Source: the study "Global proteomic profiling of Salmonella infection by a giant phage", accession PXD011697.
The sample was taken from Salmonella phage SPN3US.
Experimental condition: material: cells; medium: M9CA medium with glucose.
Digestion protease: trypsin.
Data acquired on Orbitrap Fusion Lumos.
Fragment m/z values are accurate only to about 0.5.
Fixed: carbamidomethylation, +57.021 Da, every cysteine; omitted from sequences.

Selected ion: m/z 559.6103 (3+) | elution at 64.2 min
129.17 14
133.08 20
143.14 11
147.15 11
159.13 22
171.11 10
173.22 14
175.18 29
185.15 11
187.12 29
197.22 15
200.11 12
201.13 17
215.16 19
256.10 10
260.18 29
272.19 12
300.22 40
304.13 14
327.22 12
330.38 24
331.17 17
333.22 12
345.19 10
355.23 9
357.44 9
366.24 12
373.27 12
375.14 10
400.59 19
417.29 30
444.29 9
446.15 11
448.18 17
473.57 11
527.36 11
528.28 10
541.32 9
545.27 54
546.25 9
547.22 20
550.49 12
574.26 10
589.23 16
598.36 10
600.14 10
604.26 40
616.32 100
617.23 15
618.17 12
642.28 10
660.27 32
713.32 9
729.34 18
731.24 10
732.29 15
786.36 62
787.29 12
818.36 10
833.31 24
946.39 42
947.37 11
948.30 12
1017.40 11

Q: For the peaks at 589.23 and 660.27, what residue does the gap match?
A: The residue matching the gap of 71.04 is alanine (A), residue mass 71.04.

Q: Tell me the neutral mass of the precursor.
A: 1675.809 Da = 3 × (m/z − 1.00728).

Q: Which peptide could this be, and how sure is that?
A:
1) ITDMQAACGLAQLER (confidence 0.99)

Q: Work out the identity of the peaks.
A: 175.18 is y1; 187.12 is a2; 215.16 is b2; 304.13 is y2; 366.24 is b7^2; 417.29 is y3; 446.15 is b8^2; 473.57 is y8^2; 545.27 is y4; 546.25 is y4 isotope; 589.23 is b5; 616.32 is y5; 617.23 is y5 isotope; 642.28 is b6-H2O; 660.27 is b6; 729.34 is y6; 731.24 is b7; 786.36 is y7; 787.29 is y7 isotope; 946.39 is y8; 947.37 is y8 isotope; 948.30 is b9; 1017.40 is y9